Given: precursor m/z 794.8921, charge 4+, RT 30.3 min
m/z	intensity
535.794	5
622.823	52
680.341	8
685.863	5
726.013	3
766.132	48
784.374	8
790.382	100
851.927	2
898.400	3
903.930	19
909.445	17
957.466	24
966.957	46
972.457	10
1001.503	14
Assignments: 535.794 = b9 2+, 622.823 = y12 2+, 680.341 = y13 2+, 685.863 = b11 2+, 726.013 = b18 3+, 766.132 = y27 4+, 790.382 = precursor-H2O 4+, 851.927 = b14 2+, 903.930 = y17 2+, 909.445 = b15 2+, 966.957 = b16 2+, 972.457 = y18 2+, 1001.503 = y10
Candidate peptides: {"DGRRPFELVYHGQFDDSRPSSNSPVTGR": "90%"}
Mods: none
Molecular formula: C136H206N44O45
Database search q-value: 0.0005
Order taken from the database: G2-V9, G12-F14, S17-R18, P19-R28

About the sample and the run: This one is from Arabidopsis thaliana. Recorded for this sample: strain: Col-0; time: 2.5 weeks growth; medium: soil, 16 hour photoperiod. The peptides come from proteins digested with trypsin. What were the spectra measured on? Q Exactive.